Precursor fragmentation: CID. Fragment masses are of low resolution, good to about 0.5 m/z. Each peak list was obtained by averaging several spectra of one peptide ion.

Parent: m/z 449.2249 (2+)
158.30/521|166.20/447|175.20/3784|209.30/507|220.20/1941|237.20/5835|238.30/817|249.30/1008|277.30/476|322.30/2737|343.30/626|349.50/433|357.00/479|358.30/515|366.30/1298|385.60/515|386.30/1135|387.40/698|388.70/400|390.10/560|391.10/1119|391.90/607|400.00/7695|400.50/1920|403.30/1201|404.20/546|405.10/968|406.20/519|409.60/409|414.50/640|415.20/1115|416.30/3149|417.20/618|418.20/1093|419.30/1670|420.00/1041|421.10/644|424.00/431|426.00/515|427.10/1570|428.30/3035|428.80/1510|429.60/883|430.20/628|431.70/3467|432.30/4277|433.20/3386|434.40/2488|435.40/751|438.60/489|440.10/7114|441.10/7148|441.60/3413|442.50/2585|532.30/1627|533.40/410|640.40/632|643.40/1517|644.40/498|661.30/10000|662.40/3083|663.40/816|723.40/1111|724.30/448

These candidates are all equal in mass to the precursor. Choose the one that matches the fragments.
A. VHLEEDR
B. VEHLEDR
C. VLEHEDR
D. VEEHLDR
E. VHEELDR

Option E: VHEELDR.

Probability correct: 95%
Peak annotations:
- 175.20: y1
- 209.30: a2
- 237.20: b2
- 366.30: b3
- 386.30: y3-NH3
- 400.00: y6++
- 403.30: y3
- 440.10: precursor-H2O++
- 441.10: precursor-NH3++
- 532.30: y4
- 533.40: y4 iso1
- 643.40: y5-H2O
- 661.30: y5
- 662.40: y5 iso1
- 723.40: b6
- 724.30: b6 iso1